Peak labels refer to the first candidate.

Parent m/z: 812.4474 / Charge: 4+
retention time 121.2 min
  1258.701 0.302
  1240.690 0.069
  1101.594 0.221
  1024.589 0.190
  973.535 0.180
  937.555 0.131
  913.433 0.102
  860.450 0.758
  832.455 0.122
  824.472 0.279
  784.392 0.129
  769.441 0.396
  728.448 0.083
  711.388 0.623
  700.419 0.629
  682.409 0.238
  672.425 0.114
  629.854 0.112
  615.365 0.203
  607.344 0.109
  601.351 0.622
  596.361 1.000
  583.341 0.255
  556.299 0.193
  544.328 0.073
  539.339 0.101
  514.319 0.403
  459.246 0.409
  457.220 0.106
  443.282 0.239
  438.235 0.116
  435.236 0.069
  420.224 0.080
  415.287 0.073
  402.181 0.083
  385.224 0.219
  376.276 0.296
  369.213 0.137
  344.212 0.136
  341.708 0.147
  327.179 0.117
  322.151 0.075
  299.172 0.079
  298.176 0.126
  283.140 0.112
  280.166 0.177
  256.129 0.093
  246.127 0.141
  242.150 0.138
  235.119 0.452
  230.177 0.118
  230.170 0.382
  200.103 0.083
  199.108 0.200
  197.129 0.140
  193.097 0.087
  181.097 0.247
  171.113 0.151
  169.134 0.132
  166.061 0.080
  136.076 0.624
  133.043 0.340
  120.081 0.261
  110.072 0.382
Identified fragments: 376.28 = y1, 539.34 = y2, 596.36 = y3, 711.39 = y4, 824.47 = y5, 937.56 = y6, 1024.59 = y7, 1258.70 = y9, 629.85 = y9^2, 344.21 = b1, 443.28 = b2, 514.32 = b3, 601.35 = b4, 700.42 = b5, 860.45 = b6, 973.54 = b7, 1101.59 = b8, 1240.69 = y9-18, 583.34 = b4-18, 682.41 = b5-18, 415.29 = a2, 672.43 = a5, 832.46 = a6, 169.13 = int. VP-28, 171.11 = int. VA, 181.10 = int. PT-18, 197.13 = int. VP, 199.11 = int. PT, 235.12 = int. PH, 242.15 = int. LQ, 280.17 = int. PTV-18, 298.18 = int. PTV, 299.17 = int. QIG, 322.15 = int. PHS, 369.21 = int. PTVA, 402.18 = int. C(cam)LQ, 435.24 = int. PHSI, 110.07 = immonium H, 133.04 = immonium C(cam), 136.08 = immonium Y, 230.17 = cleaved tag
Ranked matches:
- (tmt)-NVASVC(cam)LQIGYPTVASVPHSIIN(deam)GYK(tmt) [0.99]
Elemental formula: C141[13C]8H238N34[15N]2O42S; Mass error: +2.5 ppm; Share of listed intensity explained: 76%; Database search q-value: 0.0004; Organism: Homo sapiens; Measured neutral mass: 3245.760 Da; Residues whose order the peaks leave open: I9-V17, P18-H19

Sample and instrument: The sample derives from Homo sapiens. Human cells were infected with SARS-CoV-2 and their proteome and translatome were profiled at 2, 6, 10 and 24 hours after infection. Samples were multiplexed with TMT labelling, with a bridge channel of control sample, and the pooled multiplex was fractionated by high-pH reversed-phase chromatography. Recorded for this sample: run type: fraction series; material: cells; fraction: 7. Enzyme used for proteolysis: trypsin. Which instrument and fragmentation? Q Exactive HF and HCD.